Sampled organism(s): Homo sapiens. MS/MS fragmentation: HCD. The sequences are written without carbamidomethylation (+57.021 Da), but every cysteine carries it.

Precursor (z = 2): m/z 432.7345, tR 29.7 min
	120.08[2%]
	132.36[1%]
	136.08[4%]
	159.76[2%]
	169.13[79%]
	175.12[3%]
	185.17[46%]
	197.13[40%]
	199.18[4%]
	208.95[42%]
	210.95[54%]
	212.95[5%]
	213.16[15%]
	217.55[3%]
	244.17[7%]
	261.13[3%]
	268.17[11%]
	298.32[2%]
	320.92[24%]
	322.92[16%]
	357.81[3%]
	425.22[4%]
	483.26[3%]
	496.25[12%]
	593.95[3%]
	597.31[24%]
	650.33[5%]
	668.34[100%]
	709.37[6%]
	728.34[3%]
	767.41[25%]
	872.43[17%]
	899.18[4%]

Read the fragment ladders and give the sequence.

The precursor, m/z 432.7345 with charge state 2+, has neutral mass 863.454 Da.

y series, C-terminal end first, starting from the mass of water plus a proton (19.018):
y1 175.12: +156.10 = R
y3 425.22: +250.10 = a gap that could be S + Y
y4 496.25: +71.03 = A
y5 597.31: +101.06 = T
y6 668.34: +71.03 = A
y7 767.41: +99.07 = V
Mass difference, last y ion to MH+: 97.05 = P

Reading the b ions from the N-terminus, with a proton (1.007) as the start:
b2 197.13: +196.12 = a gap that could be P + V
b3 268.17: +71.04 = A

What the steps support is PVATA{250.10}R; they leave the rest open.

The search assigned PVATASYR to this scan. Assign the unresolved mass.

- SY: calculated 250.095, observed 250.10
The whole peptide comes to 863.450 Da, against 863.454 measured.

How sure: almost certain
Peak annotations: y(6) 668.34 | a(2) 169.13 | b(2) 197.13 | y(7) 767.41 | y(5) 597.31 | y(4) 496.25 | b(3) 268.17 | y(6)-H2O 650.33 | immonium Y 136.08 | y(3) 425.22 | y(1) 175.12